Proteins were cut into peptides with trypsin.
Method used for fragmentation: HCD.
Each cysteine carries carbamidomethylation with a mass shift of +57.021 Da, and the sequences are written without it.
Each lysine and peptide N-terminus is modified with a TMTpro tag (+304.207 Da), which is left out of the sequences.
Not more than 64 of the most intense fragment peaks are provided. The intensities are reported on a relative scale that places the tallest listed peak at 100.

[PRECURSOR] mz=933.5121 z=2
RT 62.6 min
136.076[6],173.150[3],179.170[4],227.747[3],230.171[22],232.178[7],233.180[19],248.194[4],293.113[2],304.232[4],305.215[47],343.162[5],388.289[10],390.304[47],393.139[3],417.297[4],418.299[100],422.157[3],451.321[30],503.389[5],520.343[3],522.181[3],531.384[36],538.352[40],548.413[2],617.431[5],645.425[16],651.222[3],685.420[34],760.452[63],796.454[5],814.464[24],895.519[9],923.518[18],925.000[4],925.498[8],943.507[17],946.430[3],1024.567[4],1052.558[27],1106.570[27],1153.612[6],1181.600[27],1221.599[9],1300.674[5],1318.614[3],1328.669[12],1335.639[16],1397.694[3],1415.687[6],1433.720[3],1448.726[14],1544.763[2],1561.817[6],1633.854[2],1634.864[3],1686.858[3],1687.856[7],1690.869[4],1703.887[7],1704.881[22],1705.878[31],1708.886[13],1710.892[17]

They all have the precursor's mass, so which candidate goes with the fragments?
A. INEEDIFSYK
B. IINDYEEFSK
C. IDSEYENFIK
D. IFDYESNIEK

B fits best. The matched b and y ions number 4 for A, 17 for B, 4 for C and 4 for D.

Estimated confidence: 0.99
What each peak is: Y immonium at 136.076, internal-YE at 293.113, whole tag at 305.215, internal-IND at 343.162, a1 at 390.304, internal-NDY at 393.139, b1 at 418.299, internal-YEE at 422.157, y1 at 451.321, a2 at 503.389, y2-H2O at 520.343, internal-NDYE at 522.181, b2 at 531.384, y2 at 538.352, a3 at 617.431, b3 at 645.425, y3 at 685.420, b4 at 760.452, y4-H2O at 796.454, y4 at 814.464, a5 at 895.519, b5 at 923.518, p-NH3(2+) at 925.000, y5-H2O at 925.498, y5 at 943.507, a6 at 1024.567, b6 at 1052.558, y6 at 1106.570, a7 at 1153.612, b7 at 1181.600, y7 at 1221.599, a8 at 1300.674, y8-NH3 at 1318.614, b8 at 1328.669, y8 at 1335.639, b9-H2O at 1397.694, y9 at 1448.726